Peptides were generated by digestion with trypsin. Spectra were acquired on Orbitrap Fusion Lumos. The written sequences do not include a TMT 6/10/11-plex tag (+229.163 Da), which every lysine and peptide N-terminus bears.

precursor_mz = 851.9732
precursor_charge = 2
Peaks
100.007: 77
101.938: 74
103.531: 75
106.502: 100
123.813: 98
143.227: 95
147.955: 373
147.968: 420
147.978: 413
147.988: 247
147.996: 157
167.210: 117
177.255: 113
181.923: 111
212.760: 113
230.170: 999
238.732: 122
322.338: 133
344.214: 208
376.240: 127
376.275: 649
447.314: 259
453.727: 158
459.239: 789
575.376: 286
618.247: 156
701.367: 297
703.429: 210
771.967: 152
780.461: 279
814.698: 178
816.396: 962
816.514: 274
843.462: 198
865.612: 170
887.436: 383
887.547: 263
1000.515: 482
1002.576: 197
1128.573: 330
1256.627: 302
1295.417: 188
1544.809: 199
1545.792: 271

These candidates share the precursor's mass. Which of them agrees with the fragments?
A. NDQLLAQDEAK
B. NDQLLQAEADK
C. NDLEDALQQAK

C, namely NDLEDALQQAK.

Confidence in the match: confident
Peak annotations:
230.170	whole tag
344.214	b1
376.275	y1
447.314	y2
459.239	b2
575.376	y3
701.367	b4
703.429	y4
816.396	b5
816.514	y5
843.462	precursor-NH3++
887.436	b6
887.547	y6
1000.515	b7
1002.576	y7
1128.573	b8
1256.627	b9